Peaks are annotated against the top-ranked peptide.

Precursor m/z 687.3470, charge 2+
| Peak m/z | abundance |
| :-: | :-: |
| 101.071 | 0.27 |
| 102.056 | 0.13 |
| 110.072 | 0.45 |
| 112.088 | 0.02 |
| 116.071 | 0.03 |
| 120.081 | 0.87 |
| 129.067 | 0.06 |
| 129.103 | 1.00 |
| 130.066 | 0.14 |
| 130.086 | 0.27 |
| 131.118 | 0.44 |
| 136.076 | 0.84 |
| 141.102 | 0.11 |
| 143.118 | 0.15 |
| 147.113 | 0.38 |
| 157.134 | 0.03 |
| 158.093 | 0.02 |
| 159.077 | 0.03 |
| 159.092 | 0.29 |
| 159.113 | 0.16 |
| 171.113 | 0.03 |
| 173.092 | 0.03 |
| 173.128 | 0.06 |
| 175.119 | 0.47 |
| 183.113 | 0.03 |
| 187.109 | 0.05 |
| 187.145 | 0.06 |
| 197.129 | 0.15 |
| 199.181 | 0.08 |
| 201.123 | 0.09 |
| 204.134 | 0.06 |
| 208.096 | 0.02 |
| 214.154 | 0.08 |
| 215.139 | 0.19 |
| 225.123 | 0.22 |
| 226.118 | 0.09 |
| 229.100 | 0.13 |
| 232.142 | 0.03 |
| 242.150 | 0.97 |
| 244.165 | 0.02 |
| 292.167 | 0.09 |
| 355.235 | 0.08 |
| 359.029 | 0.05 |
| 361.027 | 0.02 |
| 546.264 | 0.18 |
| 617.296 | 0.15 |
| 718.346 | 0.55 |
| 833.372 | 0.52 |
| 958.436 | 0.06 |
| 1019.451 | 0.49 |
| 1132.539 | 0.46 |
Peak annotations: y(1) 175.119; y(4) 546.264; y(5) 617.296; y(6) 718.346; y(7) 833.372; y(8) 1019.451; y(9) 1132.539; b(2) 242.150; b(3) 355.235; y(1)-NH3 158.093; b(2)-NH3 225.123; a(2) 214.154; internal-AG 129.067; internal-TA 173.092; imm. Q 101.071; imm. R-NH3 112.088; imm. W 159.092
Call: LQIWDTAGQE(cam)R (moderate)

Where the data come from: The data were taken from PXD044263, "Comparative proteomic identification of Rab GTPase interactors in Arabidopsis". The specimen is from Arabidopsis thaliana. Recorded for this sample: strain: Col-0; material: roots; treatment: naphthyl acetic acid; dose: 5 µM; time: 3 days after treatment (17 days growth); medium: 0.3x Murashige and Skoog, 1% sucrose, liquid; extract: anti-GFP co-immunoprecipitation of crosslinked microsomes. Digestion was done with trypsin. Measured on Q Exactive.